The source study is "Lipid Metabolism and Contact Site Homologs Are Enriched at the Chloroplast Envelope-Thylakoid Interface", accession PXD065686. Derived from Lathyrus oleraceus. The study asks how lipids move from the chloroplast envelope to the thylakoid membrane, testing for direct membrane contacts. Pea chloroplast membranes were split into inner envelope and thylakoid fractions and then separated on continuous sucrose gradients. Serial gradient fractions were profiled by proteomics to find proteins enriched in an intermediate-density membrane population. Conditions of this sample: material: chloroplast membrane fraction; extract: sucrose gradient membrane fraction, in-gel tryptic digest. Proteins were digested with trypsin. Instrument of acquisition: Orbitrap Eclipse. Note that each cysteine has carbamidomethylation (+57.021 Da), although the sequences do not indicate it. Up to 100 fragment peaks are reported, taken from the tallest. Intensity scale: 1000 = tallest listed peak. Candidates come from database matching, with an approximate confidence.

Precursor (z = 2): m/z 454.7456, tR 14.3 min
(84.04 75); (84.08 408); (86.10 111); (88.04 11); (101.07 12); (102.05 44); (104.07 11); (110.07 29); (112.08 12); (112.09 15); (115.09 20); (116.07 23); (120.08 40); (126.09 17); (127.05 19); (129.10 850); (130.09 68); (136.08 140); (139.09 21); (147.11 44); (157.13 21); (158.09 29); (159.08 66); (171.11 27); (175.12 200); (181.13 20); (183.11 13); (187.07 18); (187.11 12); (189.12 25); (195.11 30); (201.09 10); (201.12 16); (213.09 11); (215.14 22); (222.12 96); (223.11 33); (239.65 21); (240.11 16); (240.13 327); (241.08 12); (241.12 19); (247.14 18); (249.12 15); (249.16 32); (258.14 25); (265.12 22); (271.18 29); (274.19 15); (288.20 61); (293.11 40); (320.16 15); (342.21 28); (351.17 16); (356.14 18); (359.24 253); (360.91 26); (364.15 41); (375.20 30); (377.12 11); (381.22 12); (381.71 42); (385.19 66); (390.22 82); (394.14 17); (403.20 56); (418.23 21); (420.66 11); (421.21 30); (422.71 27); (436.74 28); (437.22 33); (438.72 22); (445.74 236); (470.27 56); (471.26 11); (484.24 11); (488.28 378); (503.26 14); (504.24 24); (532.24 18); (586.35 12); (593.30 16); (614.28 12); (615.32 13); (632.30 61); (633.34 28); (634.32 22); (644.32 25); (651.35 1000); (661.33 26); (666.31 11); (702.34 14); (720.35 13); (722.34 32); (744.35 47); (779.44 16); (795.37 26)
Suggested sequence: EKYEALR
How sure: confident
Other candidates: none close
Modifications: none
Formula: C40H65N11O13
Monoisotopic mass: 907.4763 Da
Bonds covered: 6 of 6
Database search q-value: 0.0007
Residues the ladder does not order: none
Peak identities: 84.04 is immonium E-H2O, 84.08 is immonium K-NH3, 86.10 is immonium L/I, 102.05 is a1, 112.09 is immonium R-NH3, 136.08 is immonium Y, 158.09 is y1-NH3, 175.12 is y1, 201.09 is EA internal, 240.13 is b2-H2O, 241.12 is b2-NH3, 258.14 is b2, 265.12 is YE-CO internal, 271.18 is y2-NH3, 288.20 is y2, 293.11 is YE internal, 342.21 is y3-NH3, 359.24 is y3, 364.15 is YEA internal, 381.22 is y6-H2O(2+), 381.71 is y6-NH3(2+), 390.22 is y6(2+), 403.20 is b3-H2O, 421.21 is b3, 445.74 is parent-H2O(2+), 470.27 is y4-H2O, 471.26 is y4-NH3, 488.28 is y4, 532.24 is b4-H2O, 633.34 is y5-H2O, 634.32 is y5-NH3, 651.35 is y5, 779.44 is y6